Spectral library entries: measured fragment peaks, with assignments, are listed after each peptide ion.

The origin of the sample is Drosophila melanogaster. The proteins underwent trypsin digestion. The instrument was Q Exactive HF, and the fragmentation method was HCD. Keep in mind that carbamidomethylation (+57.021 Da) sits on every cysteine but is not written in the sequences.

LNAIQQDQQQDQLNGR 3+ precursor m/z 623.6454
129.102(22.91)
130.086(11.80)
147.112(12.69)
154.234(7.71)
175.120(9.27) "y_1"
183.112(18.97)
227.066(7.88)
228.134(58.86) "b_2"
232.140(22.63) "y_2"
239.114(11.27)
240.099(21.88)
244.092(27.01) "int. QD"
251.151(7.87)
257.125(11.10) "int. QQ"
258.145(22.66)
260.196(8.94)
274.229(9.61)
276.157(12.30)
299.172(100.00) "b_3"
330.182(9.63)
346.185(45.65) "y_3"
349.150(8.20)
355.126(30.24)
367.236(9.36)
372.151(23.66) "int. QQD"
384.261(10.78) "a_4"
412.256(19.48) "b_4"
423.225(23.97)
459.271(38.03) "y_4"
483.185(9.08)
510.255(12.61)
587.326(50.53) "y_5"
606.315(8.54)
702.354(80.60) "y_6"
813.387(21.16) "y_7-NH3"
830.414(58.96) "y_7"
941.442(11.30) "y_8-NH3"
958.469(11.35) "y_8"
1706.909(20.84)
1707.437(24.44)
Posterior probability: 99%